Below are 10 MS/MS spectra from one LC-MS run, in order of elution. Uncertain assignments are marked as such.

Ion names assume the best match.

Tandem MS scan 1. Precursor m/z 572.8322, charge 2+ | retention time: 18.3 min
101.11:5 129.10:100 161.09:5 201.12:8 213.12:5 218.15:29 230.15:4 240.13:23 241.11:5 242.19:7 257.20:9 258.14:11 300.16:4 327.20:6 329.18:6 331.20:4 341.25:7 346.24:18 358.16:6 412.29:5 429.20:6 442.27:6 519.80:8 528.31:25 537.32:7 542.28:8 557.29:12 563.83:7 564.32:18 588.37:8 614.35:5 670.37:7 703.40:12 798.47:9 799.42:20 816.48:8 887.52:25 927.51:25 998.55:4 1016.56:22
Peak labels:
218.15 → y2 +KA
346.24 → y3 +K
588.37 → y5 +LE
703.40 → y6 +D
816.48 → y7 +I
887.52 → y8 +A
1016.56 → y9 +E
258.14 → b2 +KE
329.18 → b3 +A
442.27 → b4 +I
557.29 → b5 +D
670.37 → b6 +L
799.42 → b7 +E
927.51 → b8 +K
528.31 → b9++ +K
201.12 → y2-NH3
798.47 → y7-H2O
998.55 → y9-H2O
240.13 → b2-H2O
241.11 → b2-NH3
519.80 → b9-NH3++
101.11 → a1
230.15 → a2
563.83 → prec-H2O++
564.32 → prec-NH3++
257.20 → KK internal
300.16 → AID internal
429.20 → EAID internal
Matches:
1. KEAIDLEKKA - 0.99
Modifications: none
Molecular formula: C50H89N13O17
Error: -0.1 ppm
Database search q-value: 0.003

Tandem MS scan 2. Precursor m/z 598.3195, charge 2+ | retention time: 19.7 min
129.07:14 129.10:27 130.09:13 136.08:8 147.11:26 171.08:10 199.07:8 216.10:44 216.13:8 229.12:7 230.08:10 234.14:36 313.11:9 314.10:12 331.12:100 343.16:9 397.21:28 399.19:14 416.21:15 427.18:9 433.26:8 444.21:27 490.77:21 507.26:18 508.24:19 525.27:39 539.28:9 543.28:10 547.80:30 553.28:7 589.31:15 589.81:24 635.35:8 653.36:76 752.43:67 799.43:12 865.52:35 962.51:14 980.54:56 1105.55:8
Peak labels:
147.11 → y1 +K
234.14 → y2 +S
397.21 → y3 +Y
525.27 → y4 +Q
653.36 → y5 +K
752.43 → y6 +V
865.52 → y7 +L
433.26 → y7++
980.54 → y8 +D
490.77 → y8++
547.80 → y9++ +N
216.10 → b2 +TN
331.12 → b3 +D
444.21 → b4 +L
543.28 → b5 +V
799.43 → b7 +KQ
129.10 → y1-H2O
130.09 → y1-NH3
216.13 → y2-H2O
507.26 → y4-H2O
508.24 → y4-NH3
635.35 → y5-H2O
539.28 → y9-NH3++
199.07 → b2-NH3
313.11 → b3-H2O
314.10 → b3-NH3
427.18 → b4-NH3
416.21 → a4
589.31 → prec-H2O++
589.81 → prec-NH3++
229.12 → DL internal
230.08 → ND internal
343.16 → NDL internal
136.08 → Y immonium
Matches:
1. TNDLVKQYSK - 0.99
Modifications: none
Molecular formula: C52H86N14O18
Error: -0.0 ppm
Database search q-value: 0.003

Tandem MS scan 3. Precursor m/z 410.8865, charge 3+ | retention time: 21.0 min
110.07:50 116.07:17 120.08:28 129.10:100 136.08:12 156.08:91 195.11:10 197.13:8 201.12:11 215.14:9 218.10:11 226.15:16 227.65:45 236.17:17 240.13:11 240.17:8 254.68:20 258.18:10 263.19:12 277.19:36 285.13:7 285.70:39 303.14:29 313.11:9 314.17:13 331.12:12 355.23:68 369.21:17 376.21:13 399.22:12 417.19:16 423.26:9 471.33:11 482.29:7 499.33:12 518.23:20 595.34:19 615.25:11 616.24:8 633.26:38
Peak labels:
156.08 → y1 +H
303.14 → y2 +F
417.19 → y3 +N
518.23 → y4 +T
633.26 → y5 +D
129.10 → b2++ +KK
499.33 → b4 +EI
285.13 → y2-H2O
615.25 → y5-H2O
616.24 → y5-NH3
240.17 → b2-NH3
369.21 → b3-NH3
482.29 → b4-NH3
399.22 → b7-NH3++
471.33 → a4
313.11 → DTN-H2O internal
331.12 → DTN internal
110.07 → H immonium
120.08 → F immonium
Matches:
1. KKEIVDTNFH - 0.99
Modifications: none
Molecular formula: C55H87N15O17
Error: -2.2 ppm
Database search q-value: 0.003

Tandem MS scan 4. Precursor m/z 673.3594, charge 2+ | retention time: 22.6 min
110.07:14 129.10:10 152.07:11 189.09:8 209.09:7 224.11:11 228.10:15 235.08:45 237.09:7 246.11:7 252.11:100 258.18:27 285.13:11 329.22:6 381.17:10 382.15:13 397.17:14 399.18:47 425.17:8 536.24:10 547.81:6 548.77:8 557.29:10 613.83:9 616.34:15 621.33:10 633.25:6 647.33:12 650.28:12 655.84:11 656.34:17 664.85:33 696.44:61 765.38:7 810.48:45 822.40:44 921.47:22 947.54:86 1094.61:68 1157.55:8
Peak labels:
696.44 → y6
810.48 → y7 +N
947.54 → y8 +H
1094.61 → y9 +F
547.81 → y9++
616.34 → y10++ +H
252.11 → b2 +NH
399.18 → b3 +F
536.24 → b4 +H
650.28 → b5 +N
557.29 → b9++
613.83 → b10++ +I
235.08 → b2-NH3
381.17 → b3-H2O
382.15 → b3-NH3
633.25 → b5-NH3
548.77 → b9-NH3++
224.11 → a2
664.85 → prec-NH3++
285.13 → HF internal
110.07 → H immonium
Matches:
1. NHFHNPRPIIT - 0.99
Modifications: none
Molecular formula: C61H92N20O15
Error: -0.6 ppm
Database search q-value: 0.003

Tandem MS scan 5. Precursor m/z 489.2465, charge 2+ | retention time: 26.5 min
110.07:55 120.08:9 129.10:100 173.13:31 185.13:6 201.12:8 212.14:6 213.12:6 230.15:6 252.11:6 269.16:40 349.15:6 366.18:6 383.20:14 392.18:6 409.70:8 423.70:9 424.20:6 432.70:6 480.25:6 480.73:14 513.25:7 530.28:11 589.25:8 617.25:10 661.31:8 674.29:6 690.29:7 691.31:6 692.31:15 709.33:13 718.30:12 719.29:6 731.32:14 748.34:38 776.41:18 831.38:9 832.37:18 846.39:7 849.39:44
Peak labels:
269.16 → y2 +HI
383.20 → y3 +N
530.28 → y4 +F
661.31 → y5 +M
748.34 → y6 +S
849.39 → y7 +T
230.15 → b2 +KT
709.33 → b6
846.39 → b7 +H
423.70 → b7++
366.18 → y3-NH3
513.25 → y4-NH3
731.32 → y6-NH3
831.38 → y7-H2O
832.37 → y7-NH3
212.14 → b2-H2O
213.12 → b2-NH3
692.31 → b6-NH3
480.73 → prec-NH3++
252.11 → NH internal
110.07 → H immonium
120.08 → F immonium
Matches:
1. KTSMFNHI - 0.99
Modifications: none
Molecular formula: C43H68N12O12S
Error: -1.6 ppm
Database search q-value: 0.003

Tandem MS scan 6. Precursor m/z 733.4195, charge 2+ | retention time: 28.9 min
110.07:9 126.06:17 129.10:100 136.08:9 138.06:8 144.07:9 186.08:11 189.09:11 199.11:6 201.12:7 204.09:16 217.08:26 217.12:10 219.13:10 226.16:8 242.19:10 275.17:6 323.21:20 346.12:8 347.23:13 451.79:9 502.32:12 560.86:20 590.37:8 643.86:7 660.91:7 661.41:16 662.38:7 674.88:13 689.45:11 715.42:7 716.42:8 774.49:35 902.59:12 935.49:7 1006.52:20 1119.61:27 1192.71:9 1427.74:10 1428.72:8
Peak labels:
219.13 → y2 +TV
347.23 → y3 +K
560.86 → y11++
217.08 → b2 +SE
346.12 → b3 +E
935.49 → b9
1006.52 → b10 +A
1119.61 → b11 +L
674.88 → b13++ +KT
201.12 → y2-H2O
189.09 → a2
323.21 → PPK internal
590.37 → PPKPAV internal
Matches:
1. SEEPPKPAVALKTV - 0.98
Modifications: none
Molecular formula: C66H112N16O21
Error: +3.9 ppm
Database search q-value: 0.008

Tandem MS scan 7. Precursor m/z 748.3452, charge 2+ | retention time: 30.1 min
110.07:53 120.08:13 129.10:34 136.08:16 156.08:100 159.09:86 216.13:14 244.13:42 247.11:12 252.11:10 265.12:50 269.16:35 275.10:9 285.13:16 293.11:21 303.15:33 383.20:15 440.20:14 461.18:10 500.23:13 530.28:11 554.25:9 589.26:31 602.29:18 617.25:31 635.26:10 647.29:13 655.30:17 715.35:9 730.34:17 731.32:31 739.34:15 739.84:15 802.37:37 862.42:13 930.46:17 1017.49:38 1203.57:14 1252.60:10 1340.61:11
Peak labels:
156.08 → y1 +H
303.15 → y2 +F
440.20 → y3 +H
554.25 → y4 +N
655.30 → y5 +T
802.37 → y6 +F
930.46 → y7 +K
1017.49 → y8 +S
1203.57 → y9 +W
602.29 → y9++
293.11 → b2 +EY
1340.61 → b10
285.13 → y2-H2O
275.10 → b2-H2O
461.18 → b3-H2O
265.12 → a2
739.34 → prec-H2O++
216.13 → SK internal
252.11 → NH internal
500.23 → FTNH internal
110.07 → H immonium
120.08 → F immonium
136.08 → Y immonium
159.09 → W immonium
739.84 → prec-H2O++ isotope
Matches:
1. EYWSKFTNHFH - 0.99
Modifications: none
Molecular formula: C72H90N18O18
Error: +5.2 ppm
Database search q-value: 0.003

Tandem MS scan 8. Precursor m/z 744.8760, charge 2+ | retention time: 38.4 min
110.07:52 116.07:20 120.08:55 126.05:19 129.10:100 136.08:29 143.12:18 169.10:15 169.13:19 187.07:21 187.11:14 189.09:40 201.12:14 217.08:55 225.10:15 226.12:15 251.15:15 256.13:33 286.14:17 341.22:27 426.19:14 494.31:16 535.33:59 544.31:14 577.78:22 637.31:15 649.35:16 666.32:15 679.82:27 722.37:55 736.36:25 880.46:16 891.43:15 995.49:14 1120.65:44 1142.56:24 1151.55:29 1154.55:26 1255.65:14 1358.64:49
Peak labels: none
Matches: unassigned

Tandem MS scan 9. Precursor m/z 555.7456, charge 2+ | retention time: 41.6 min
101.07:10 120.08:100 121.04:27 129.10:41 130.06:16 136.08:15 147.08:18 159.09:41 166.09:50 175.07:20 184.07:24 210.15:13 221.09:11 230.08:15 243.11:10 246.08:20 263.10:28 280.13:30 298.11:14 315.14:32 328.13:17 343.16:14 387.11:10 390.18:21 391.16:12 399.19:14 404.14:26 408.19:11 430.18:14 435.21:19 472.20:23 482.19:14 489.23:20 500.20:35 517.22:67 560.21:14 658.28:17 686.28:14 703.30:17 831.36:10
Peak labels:
166.09 → y1 +F
280.13 → y2 +N
408.19 → y3 +Q
175.07 → b2 +SS
404.14 → b4 +DN
517.22 → b5 +L
703.30 → b6 +W
831.36 → b7 +Q
263.10 → y2-NH3
390.18 → y3-H2O
391.16 → y3-NH3
387.11 → b4-NH3
500.20 → b5-NH3
686.28 → b6-NH3
147.08 → a2
489.23 → a5
230.08 → DN internal
243.11 → QN internal
315.14 → WQ internal
343.16 → DNL internal
101.07 → Q immonium
120.08 → F immonium
159.09 → W immonium
Matches:
1. SSDNLWQNF - 0.95
Modifications: none
Molecular formula: C49H67N13O17
Error: -1.0 ppm
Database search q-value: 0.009

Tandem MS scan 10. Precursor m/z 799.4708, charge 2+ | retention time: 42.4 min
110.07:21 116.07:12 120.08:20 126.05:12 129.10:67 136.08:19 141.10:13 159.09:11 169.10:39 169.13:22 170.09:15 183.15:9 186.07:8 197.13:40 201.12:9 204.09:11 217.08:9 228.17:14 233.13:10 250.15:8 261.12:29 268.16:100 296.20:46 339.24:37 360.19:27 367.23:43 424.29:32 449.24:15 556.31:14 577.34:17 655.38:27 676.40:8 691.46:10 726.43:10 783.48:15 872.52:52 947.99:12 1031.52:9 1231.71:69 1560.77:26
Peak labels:
449.24 → y4
577.34 → y5 +K
676.40 → y6 +V
872.52 → y8 +PV
1231.71 → y11 +PYV
169.10 → b2 +AP
268.16 → b3 +V
367.23 → b4 +V
250.15 → b3-H2O
141.10 → a2
339.24 → a4
169.13 → PV-CO internal
197.13 → PV internal
228.17 → VK internal
233.13 → PY-CO internal
261.12 → PY internal
296.20 → PVV internal
360.19 → VPY internal
424.29 → PVVK internal
556.31 → PVVPY internal
655.38 → PVVPYV internal
136.08 → Y immonium
Matches:
1. APVVPYVPVVKPVAY - 0.99
Modifications: none
Molecular formula: C80H124N16O18
Error: -0.6 ppm
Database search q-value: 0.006

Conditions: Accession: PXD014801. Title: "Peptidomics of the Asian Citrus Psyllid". Species sampled: Diaphorina citri. Digestion enzyme: none used. Spectra from Orbitrap Fusion Lumos.